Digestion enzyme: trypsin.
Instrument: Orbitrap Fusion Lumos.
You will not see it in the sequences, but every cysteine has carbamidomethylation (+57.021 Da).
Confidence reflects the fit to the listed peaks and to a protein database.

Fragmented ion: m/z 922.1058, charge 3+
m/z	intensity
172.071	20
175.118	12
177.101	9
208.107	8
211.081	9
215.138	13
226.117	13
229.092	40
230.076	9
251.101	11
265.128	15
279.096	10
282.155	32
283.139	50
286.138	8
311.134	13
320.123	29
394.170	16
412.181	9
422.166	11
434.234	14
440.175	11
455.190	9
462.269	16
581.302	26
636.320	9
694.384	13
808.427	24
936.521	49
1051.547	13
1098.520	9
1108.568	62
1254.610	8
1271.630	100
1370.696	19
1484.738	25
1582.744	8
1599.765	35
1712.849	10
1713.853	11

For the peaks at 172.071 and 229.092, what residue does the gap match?
Observed difference: 57.021. Matching residue: glycine (G). Residue mass: 57.021.

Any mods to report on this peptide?
No modification to report.

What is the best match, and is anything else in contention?
  GNGVEIGFDYLDNVYGDKNIFSTAR 99%

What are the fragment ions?
1271.630 y11, 1108.568 y10, 936.521 y8, 229.092 b3, 1599.765 y14, 320.123 internal-GFD, 581.302 y5, 1484.738 y13, 808.427 y7, 172.071 b2, 1370.696 y12, 434.234 y4, 694.384 y6, 311.134 b4-NH3, 1051.547 y9, 175.118 y1, 1713.853 y15 13C, 440.175 b5-NH3, 251.101 internal-DY-CO, 279.096 internal-DY, 1712.849 y15, 211.081 b3-H2O, 230.076 internal-DN, 636.320 y11(2+), 286.138 internal-GVE, 1254.610 y11-NH3, 1582.744 y14-NH3